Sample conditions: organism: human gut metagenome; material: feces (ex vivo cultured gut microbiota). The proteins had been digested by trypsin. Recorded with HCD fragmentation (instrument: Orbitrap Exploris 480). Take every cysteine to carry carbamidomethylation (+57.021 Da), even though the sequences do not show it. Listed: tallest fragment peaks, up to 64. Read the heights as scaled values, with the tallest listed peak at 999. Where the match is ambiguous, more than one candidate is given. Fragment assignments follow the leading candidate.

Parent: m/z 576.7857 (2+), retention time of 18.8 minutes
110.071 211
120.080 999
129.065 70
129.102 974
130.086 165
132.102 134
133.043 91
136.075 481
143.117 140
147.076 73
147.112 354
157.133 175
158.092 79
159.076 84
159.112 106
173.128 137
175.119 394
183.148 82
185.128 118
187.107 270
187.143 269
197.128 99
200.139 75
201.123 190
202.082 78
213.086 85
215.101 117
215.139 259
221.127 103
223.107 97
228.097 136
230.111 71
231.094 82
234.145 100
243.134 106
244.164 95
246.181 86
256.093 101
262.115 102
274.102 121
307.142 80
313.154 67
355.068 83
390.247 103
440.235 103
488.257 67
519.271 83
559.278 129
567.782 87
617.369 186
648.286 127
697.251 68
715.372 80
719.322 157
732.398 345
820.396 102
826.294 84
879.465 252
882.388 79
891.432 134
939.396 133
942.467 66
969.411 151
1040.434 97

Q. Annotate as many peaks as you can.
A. 120.080: imm. F | 158.092: y1-NH3 | 175.119: y1 | 256.093: b3-H2O | 274.102: b3 | 390.247: y3 | 440.235: y7++ | 519.271: y9++ | 567.782: precursor-H2O++ | 617.369: y5 | 715.372: y6-NH3 | 732.398: y6 | 879.465: y7

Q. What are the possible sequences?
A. DGTFDNLSKR
Confidence in the match: very strong, 99%

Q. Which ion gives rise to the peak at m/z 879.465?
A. m/z 879.465: y7, the last 7 residues (FDNLSKR), charge 1+.